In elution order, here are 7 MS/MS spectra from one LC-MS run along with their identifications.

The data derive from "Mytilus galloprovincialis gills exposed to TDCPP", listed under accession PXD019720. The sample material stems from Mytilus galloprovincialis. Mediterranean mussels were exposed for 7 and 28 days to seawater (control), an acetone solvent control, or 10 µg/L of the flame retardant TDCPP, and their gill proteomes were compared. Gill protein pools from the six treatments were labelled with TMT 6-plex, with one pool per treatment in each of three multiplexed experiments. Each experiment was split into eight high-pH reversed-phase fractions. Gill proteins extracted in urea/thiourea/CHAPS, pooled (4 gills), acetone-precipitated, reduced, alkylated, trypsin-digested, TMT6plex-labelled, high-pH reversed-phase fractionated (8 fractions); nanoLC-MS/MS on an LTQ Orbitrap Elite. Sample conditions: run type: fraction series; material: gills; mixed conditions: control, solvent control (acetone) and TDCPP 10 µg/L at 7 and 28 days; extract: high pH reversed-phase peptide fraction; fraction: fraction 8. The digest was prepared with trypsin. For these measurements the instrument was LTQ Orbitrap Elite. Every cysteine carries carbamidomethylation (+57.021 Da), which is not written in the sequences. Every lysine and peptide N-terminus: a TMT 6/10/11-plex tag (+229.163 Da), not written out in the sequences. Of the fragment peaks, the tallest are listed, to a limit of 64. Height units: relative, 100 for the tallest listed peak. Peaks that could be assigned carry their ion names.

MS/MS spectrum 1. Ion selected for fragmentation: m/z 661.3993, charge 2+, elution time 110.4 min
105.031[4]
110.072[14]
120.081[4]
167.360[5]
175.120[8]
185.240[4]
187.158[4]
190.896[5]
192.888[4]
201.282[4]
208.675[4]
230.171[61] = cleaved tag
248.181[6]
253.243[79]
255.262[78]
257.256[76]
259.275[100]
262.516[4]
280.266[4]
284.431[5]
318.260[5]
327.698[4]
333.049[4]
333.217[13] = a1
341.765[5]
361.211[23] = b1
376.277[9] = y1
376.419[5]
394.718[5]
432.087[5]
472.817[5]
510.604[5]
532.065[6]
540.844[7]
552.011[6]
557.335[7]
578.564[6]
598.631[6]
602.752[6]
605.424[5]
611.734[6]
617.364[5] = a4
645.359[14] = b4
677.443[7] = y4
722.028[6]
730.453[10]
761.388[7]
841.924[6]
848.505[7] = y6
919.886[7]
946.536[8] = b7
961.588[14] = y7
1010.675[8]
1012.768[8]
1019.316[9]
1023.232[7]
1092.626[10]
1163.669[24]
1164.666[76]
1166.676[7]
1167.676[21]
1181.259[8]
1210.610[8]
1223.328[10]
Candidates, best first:
- MLGNLSTK 0.90
Formula: C52[13C]8H106N12[15N]2O16S | Precursor error: -0.0 ppm | Matched intensity: 18% | Protein: C2 domain-containing protein (MGAL_10B020793, A0A8B6DMF0) | Protein's organism: Mytilus galloprovincialis

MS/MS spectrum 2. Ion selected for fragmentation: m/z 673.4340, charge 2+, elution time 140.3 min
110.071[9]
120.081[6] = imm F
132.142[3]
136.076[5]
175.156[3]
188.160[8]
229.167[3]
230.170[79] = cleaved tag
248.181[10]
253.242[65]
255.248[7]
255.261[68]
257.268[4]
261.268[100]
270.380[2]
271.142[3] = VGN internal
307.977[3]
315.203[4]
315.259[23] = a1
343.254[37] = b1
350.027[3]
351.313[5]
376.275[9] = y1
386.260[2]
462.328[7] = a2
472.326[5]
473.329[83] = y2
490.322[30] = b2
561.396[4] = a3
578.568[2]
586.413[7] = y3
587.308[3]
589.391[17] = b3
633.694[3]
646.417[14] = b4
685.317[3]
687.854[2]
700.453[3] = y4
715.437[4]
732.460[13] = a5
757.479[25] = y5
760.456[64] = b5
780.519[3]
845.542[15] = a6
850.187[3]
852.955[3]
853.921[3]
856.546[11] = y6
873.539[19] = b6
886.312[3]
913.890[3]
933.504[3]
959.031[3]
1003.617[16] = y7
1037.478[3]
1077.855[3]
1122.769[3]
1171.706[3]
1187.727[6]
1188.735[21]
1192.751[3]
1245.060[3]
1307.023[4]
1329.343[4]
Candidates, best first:
- LFVGNIPK 0.99
Formula: C59[13C]8H110N12[15N]2O14 | Precursor error: -0.0 ppm | Matched intensity: 55% | Protein: Heterogeneous nuclear ribonucleoprotein R (MGAL_10B033442, A0A8B6EPK5) | Protein's organism: Mytilus galloprovincialis

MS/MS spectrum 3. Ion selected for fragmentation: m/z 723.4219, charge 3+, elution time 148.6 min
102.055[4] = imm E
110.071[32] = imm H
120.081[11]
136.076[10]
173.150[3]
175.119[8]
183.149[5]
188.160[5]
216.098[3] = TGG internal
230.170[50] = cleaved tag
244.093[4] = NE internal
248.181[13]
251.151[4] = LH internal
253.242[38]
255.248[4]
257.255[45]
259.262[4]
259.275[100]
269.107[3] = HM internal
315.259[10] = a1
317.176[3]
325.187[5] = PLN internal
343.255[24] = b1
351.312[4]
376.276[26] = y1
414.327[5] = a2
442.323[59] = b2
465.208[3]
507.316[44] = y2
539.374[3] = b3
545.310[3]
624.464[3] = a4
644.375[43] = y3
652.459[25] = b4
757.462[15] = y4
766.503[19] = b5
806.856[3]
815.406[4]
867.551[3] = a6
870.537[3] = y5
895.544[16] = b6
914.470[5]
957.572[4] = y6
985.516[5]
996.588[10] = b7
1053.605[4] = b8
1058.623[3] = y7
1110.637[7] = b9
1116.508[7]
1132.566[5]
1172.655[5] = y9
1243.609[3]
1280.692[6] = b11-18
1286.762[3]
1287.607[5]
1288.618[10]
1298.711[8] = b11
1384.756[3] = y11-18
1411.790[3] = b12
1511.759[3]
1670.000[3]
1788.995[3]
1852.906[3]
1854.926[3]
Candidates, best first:
- LVPLNETGGTSLLHMK 0.99
Formula: C91[13C]8H168N22[15N]2O27S | Precursor error: -0.1 ppm | Matched intensity: 59% | Protein: Leucine zipper transcription factor-like protein 1 (MGAL_10B078269, A0A8B6EUH6) | Protein's organism: Mytilus galloprovincialis

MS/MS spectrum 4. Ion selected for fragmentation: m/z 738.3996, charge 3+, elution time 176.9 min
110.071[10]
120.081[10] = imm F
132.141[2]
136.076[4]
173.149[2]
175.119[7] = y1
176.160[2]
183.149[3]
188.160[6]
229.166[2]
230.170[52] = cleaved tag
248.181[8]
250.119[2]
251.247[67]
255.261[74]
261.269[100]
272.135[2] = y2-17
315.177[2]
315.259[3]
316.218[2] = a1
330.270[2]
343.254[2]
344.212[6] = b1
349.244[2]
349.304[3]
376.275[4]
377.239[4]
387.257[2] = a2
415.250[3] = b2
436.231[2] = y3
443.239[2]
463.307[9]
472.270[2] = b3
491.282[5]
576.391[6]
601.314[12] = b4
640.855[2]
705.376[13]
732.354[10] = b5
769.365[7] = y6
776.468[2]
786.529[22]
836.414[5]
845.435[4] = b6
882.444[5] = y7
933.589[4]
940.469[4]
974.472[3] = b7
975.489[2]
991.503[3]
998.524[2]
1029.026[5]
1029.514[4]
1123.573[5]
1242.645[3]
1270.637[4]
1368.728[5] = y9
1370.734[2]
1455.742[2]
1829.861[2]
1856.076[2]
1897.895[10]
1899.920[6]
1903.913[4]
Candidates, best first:
- NAGEMIEKLTMTFNR 0.90
Formula: C90[13C]8H163N23[15N]2O28S2 | Precursor error: +0.9 ppm | Matched intensity: 24% | Protein: ATP synthase subunit gamma (MGAL_10B036546, A0A8B6GU32) | Protein's organism: Mytilus galloprovincialis

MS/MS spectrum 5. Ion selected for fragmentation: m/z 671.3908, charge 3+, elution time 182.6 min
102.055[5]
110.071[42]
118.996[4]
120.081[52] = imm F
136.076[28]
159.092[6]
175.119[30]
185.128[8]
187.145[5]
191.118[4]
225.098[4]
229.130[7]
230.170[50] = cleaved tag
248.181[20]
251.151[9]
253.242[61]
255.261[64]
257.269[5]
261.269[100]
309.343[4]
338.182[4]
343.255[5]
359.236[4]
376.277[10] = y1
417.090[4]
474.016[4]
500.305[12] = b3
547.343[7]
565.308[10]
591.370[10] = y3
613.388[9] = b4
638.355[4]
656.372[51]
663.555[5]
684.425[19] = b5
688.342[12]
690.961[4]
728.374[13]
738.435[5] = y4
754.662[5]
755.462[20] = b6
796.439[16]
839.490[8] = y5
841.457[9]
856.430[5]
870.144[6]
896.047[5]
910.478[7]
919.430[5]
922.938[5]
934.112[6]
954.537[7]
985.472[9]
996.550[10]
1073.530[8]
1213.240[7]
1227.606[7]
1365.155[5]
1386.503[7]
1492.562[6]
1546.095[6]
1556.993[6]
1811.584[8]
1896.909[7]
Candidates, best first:
- GVNIAALGTFTFSQK 0.99
Formula: C87[13C]8H152N20[15N]2O25 | Precursor error: -0.1 ppm | Matched intensity: 22% | Protein: CCDC81 HU domain-containing protein (MGAL_10B071219, A0A8B6FUQ9) | Protein's organism: Mytilus galloprovincialis

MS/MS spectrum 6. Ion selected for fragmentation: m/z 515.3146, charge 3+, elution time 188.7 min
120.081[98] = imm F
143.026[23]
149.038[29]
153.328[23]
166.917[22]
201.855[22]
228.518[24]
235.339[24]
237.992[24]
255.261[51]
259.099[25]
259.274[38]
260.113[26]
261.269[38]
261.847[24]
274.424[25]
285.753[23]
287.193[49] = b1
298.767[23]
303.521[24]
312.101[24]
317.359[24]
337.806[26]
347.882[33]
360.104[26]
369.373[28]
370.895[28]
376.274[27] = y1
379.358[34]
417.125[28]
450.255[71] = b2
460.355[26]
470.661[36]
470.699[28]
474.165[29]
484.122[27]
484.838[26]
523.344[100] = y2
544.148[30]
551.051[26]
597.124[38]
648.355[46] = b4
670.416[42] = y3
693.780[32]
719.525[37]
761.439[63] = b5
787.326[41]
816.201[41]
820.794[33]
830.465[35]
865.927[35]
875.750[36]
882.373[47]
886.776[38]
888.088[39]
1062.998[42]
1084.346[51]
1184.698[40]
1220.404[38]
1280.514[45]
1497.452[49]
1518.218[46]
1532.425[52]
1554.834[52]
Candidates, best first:
- GYPTLLFFK 0.99
Formula: C72[13C]8H120N12[15N]2O16 | Precursor error: +0.3 ppm | Matched intensity: 21% | Protein: Thioredoxin domain-containing protein 5 (MGAL_10B041593, A0A8B6BT38) | Protein's organism: Mytilus galloprovincialis

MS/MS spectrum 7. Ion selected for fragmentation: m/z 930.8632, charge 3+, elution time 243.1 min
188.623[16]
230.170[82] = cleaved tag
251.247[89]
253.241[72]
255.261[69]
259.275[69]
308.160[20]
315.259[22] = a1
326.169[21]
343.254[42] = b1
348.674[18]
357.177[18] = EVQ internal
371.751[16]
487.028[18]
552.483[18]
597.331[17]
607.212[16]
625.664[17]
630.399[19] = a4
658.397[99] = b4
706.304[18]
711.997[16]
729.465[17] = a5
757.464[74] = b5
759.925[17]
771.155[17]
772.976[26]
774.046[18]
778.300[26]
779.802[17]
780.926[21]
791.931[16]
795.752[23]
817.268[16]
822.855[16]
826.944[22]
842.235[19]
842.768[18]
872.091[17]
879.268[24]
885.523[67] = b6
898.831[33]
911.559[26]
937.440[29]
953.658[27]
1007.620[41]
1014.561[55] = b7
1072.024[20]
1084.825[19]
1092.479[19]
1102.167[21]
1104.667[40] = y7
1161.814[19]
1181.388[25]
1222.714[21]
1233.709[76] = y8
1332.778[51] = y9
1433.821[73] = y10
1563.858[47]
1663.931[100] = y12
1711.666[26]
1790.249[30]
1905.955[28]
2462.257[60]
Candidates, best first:
- LVSEVQEITETVESLQMKLR 0.99
Formula: C116[13C]8H214N28[15N]2O39S | Precursor error: +2.3 ppm | Matched intensity: 39% | Protein: Tektin (MGAL_10B026084, A0A8B6GHQ1) | Protein's organism: Mytilus galloprovincialis